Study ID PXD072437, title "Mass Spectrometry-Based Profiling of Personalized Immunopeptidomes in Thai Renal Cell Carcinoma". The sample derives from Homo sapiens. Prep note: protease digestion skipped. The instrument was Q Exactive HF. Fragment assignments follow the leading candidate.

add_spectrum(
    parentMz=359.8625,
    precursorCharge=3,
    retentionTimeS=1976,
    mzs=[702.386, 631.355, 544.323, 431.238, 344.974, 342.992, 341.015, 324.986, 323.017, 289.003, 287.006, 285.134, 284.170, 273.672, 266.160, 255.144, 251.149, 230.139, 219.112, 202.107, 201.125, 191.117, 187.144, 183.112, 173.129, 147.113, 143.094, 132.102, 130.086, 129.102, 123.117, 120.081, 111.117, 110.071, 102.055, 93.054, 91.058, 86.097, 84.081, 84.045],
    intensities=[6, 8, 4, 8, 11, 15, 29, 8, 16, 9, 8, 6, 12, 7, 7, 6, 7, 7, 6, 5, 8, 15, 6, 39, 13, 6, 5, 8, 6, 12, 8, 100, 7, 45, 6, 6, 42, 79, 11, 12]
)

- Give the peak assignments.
  y1 +K at 147.11 | y2 +H at 284.17 | y3 +F at 431.24 | y4 +L at 544.32 | y5 +S at 631.36 | y6 +A at 702.39 | y1-H2O at 129.10 | y1-NH3 at 130.09 | y2-H2O at 266.16 | a1 at 102.06 | a2 at 201.13 | FA-CO internal at 191.12 | FA internal at 219.11 | FH internal at 285.13 | imm. E-H2O at 84.05 | imm. K-NH3 at 84.08 | imm. L/I at 86.10 | imm. H at 110.07 | imm. F at 120.08

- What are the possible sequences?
  EVFASLFHK
How sure: firm
Other possibilities: none

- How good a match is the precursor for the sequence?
  +0.2 ppm, based on a calculated m/z of 359.8624.

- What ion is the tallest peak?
  Assignment for m/z 120.081: imm. F, i.e. the immonium ion of phenylalanine.

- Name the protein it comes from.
  Inverted formin-2 (INF2, Q27J81), residues 273 to 281.